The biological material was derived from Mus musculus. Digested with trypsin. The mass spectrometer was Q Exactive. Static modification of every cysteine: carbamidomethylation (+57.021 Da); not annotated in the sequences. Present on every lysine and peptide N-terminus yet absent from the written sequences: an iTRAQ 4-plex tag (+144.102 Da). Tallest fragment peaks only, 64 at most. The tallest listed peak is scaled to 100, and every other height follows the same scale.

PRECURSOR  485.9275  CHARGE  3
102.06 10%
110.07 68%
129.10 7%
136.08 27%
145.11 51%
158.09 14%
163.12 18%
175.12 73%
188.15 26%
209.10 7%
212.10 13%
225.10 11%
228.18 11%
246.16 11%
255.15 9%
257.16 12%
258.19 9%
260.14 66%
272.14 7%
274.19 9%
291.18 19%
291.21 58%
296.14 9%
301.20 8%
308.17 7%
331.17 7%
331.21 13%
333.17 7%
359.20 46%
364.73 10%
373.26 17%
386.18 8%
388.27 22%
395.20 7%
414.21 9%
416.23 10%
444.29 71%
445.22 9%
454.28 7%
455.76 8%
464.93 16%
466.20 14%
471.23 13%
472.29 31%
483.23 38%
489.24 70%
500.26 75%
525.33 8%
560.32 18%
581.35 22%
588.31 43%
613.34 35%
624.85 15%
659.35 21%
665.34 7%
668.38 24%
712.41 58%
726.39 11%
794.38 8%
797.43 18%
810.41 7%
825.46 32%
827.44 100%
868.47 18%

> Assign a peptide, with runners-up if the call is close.
DATGVAESHAVVR
Match confidence: 0.99

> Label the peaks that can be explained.
mz,ion
175.12,y(1)
274.19,y(2)
373.26,y(3)
444.29,y(4)
581.35,y(5)
291.18,y(5)++
668.38,y(6)
797.43,y(7)
868.47,y(8)
260.14,b(1)
331.17,b(2)
489.24,b(4)
588.31,b(5)
659.35,b(6)
158.09,y(1)-NH3
257.16,y(2)-NH3
414.21,b(3)-H2O
471.23,b(4)-H2O
560.32,a(5)
296.14,int. SHA
308.17,int. HAV
395.20,int. SHAV
102.06,imm E
110.07,imm H
145.11,whole tag

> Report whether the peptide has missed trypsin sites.
No.